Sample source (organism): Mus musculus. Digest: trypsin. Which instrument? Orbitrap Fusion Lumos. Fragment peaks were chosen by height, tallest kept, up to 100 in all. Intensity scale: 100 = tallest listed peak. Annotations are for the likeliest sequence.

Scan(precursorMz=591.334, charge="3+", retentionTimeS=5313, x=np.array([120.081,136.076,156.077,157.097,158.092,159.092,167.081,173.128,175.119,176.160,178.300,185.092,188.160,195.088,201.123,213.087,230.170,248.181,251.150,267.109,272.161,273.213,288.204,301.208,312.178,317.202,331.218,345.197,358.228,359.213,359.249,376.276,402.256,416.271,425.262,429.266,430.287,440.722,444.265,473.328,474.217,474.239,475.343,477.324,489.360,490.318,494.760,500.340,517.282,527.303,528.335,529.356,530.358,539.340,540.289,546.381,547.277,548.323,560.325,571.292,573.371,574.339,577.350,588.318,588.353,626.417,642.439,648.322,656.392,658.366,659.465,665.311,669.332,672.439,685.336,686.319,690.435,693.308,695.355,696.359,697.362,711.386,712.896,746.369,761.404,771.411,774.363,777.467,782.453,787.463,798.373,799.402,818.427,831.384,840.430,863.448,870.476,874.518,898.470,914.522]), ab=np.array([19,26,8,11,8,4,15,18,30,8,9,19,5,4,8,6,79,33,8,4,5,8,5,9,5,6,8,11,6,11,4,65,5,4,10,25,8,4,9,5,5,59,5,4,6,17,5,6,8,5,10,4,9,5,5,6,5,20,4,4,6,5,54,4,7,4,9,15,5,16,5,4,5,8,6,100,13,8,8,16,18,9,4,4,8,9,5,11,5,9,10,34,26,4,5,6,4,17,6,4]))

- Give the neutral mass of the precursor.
  Taking the proton mass 1.00728 off the m/z and then multiplying by 3 gives 1770.980 Da.

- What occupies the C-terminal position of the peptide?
  K, lysine.

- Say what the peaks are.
  y(1) +K[TMT6plex] 376.276
y(2) +N 490.318
y(3) +S 577.350
y(4) +I 690.435
y(5) +S 777.467
y(6) +P 874.518
b(1) +[TMT6plex]-E 359.213
b(2) +D 474.239
b(3) +P 571.292
b(4) +N[Deamidated] 686.319
b(5) +L 799.402
b(6) +V 898.470
y(1)-NH3 359.249
y(3)-NH3 560.325
a(1) 331.218
a(5) 771.411
a(6) 870.476
whole tag 230.170

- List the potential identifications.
  * [TMT6plex]-EDPN[Deamidated]LVPSISNK[TMT6plex] (confidence 99%)

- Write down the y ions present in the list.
  y1, y2, y3, y4, y5 and y6.

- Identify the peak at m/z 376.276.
  The signal at m/z 376.276 is annotated y(1): the last residue (K), charge 1+.

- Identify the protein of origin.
  Cytochrome c oxidase subunit 5B, mitochondrial (Cox5b, P19536), residues 74 to 85 (other genes whose proteins hold it: 1).